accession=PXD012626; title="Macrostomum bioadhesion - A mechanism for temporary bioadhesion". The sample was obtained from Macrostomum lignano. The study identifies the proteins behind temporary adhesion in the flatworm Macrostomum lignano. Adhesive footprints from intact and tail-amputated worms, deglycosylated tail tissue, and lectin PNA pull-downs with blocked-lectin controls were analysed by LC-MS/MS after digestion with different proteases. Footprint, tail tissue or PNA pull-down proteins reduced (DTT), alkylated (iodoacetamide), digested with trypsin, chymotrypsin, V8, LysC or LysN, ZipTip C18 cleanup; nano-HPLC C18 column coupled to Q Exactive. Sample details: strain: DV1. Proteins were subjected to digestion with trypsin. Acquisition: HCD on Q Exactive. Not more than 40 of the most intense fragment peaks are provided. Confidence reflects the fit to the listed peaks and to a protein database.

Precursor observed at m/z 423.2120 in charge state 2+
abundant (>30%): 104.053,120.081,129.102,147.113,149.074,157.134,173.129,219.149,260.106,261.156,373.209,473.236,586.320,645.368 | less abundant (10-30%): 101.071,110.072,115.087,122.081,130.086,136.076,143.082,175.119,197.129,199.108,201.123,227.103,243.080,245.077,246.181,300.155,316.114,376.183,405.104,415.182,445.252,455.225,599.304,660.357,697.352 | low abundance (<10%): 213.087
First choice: MQLPDGGK (prob. 99%)
Mods: none; Precursor mass error: -2.2 ppm; Intensity explained: 41%; Bond coverage: 5 of 7; Observed mass: 844.409 Da
Ions assigned:
| m/z | ion |
|---|---|
| 147.113 | y_1 |
| 261.156 | y_3 |
| 376.183 | y_4 |
| 473.236 | y_5 |
| 586.320 | y_6 |
| 260.106 | b_2 |
| 129.102 | y_1-H2O |
| 130.086 | y_1-NH3 |
| 455.225 | y_5-H2O |
| 697.352 | y_7-NH3 |
| 243.080 | b_2-NH3 |
| 101.071 | imm(Q) |
| 104.053 | imm(M) |